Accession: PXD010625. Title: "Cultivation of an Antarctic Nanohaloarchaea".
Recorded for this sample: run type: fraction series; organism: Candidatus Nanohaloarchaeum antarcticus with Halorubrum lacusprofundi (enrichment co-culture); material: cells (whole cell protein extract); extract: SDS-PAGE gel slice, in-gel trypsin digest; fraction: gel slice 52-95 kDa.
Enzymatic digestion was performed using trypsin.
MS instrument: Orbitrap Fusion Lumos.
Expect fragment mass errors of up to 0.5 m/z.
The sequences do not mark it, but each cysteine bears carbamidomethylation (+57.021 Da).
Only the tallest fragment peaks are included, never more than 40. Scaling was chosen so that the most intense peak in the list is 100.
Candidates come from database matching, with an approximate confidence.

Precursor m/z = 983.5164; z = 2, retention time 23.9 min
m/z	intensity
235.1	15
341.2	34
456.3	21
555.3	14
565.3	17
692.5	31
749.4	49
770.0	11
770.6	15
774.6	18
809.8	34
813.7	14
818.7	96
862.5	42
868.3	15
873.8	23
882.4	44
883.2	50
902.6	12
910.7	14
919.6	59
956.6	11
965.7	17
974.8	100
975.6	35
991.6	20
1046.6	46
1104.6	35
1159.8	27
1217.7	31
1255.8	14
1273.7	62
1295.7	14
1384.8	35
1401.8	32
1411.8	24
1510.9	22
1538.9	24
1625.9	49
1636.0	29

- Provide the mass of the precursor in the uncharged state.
  The calculation (m/z − 1.00728) × 2 returns 1965.018 Da.

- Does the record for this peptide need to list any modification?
  The answer is no.

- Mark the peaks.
  341.2 y3 +HGK
456.3 y4 +D
555.3 y5 +V
692.5 y6 +H
749.4 y7 +G
862.5 y8 +I
975.6 y9 +I
1046.6 y10 +A
1159.8 y11 +L
1273.7 y12 +N
1401.8 y13 +Q
1538.9 y14 +H
770.0 y14 2+
1636.0 y15 +P
818.7 y15 2+
565.3 b5
991.6 b9
1104.6 b10 +I
1217.7 b11 +I
1411.8 b13 +GH
1510.9 b14 +V
1625.9 b15 +D
813.7 b15 2+
910.7 b17 2+ +HG
1255.8 y12-H2O
1384.8 y13-NH3
902.6 b8-H2O
882.4 y16 2+ or b16 2+
974.8 precursor-H2O 2+

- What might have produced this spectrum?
    SDKPHQNLAIIGHVDHGK (confident)

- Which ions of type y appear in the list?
  y3, y4, y5, y6, y7, y8, y9, y10, y11, y12, y13, y14 and y15.

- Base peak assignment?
  It is precursor-H2O 2+ at m/z 974.8: the whole peptide after loss of water.